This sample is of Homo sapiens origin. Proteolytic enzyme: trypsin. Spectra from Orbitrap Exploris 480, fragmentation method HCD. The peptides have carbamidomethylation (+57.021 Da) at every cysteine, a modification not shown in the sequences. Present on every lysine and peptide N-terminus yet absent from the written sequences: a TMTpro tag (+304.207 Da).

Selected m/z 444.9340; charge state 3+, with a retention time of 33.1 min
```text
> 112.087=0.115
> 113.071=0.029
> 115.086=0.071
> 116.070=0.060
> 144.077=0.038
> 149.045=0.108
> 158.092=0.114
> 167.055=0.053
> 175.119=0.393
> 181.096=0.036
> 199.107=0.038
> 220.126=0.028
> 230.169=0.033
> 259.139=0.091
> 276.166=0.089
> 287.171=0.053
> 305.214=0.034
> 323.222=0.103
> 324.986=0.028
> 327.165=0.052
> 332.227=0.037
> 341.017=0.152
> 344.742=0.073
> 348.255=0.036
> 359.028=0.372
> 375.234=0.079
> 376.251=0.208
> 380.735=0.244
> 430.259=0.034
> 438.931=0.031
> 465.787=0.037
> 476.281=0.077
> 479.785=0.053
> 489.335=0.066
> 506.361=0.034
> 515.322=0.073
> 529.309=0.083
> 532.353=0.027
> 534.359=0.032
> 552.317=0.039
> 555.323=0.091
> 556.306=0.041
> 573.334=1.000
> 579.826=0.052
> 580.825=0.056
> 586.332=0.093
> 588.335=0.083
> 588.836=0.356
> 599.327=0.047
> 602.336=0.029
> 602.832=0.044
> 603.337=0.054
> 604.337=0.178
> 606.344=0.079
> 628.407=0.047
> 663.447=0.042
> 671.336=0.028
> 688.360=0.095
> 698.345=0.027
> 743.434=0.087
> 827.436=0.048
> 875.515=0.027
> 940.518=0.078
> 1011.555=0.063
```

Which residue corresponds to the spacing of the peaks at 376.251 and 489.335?
A gap of 113.084 fits leucine or isoleucine (L/I), residue mass 113.084.

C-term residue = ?
Residue: arginine (R).

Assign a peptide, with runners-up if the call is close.
* ALRDPTVTR - high, 99%

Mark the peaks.
y1 175.119, y2 276.166, y3 375.234, y4 476.281, y5 573.334, y5 2+ 287.171, y6 688.360, b1 376.251, b2 489.335, b3 2+ 323.222, b4 2+ 380.735, b6 2+ 479.785, y1-NH3 158.092, y2-NH3 259.139, y5-H2O 555.323, y5-NH3 556.306, y6-NH3 671.336, y7-NH3 827.436, y8-NH3 940.518, b3-NH3 628.407, b4-NH3 743.434, a1 348.255, p-H2O 3+ 438.931, internal PT-H2O 181.096, internal PT 199.107, imm. R-NH3 112.087, intact tag 305.214

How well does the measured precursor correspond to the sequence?
The theoretical m/z is 444.9355, which gives an error of -3.3 ppm.

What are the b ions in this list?
b1, b2, b3, b4 and b6.

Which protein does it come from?
Laminin subunit alpha-5 (LAMA5, O15230), residues 277 to 285.

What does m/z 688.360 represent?
mz=688.360; ion=y6; description=the last 6 residues (DPTVTR), charge 1+